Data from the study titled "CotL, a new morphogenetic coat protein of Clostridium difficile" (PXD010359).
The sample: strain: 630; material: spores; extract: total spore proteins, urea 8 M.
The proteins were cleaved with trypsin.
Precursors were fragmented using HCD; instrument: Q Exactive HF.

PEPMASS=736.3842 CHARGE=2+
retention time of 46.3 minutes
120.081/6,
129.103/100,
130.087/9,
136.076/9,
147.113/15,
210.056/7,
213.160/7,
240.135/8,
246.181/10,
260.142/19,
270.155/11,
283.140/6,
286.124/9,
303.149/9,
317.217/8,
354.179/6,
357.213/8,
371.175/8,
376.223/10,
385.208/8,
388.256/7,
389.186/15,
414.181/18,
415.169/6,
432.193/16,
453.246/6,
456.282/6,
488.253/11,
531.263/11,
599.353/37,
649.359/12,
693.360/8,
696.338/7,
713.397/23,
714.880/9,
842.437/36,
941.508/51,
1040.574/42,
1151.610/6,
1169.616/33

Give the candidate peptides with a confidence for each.
1. [+43.0058]-MKEVVENPNAAVK	85%

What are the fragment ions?
147.113: y1, 246.181: y2, 317.217: y3, 388.256: y4, 599.353: y6, 713.397: y7, 842.437: y8, 941.508: y9, 1040.574: y10, 1169.616: y11, 649.359: y12(2+), 303.149: b2, 432.193: b3, 531.263: b4, 129.103: y1-H2O, 130.087: y1-NH3, 1151.610: y11-H2O, 286.124: b2-NH3, 414.181: b3-H2O, 415.169: b3-NH3, 283.140: internal PNA, 354.179: internal PNAA, 357.213: internal KEV, 453.246: internal PNAAV, 456.282: internal KEVV

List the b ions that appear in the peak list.
b2, b3 and b4.

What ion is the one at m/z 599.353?
The signal at m/z 599.353 corresponds to y6, namely the last 6 residues (PNAAVK), charge 1+.

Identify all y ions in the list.
y1, y2, y3, y4, y6, y7, y8, y9, y10, y11 and y12.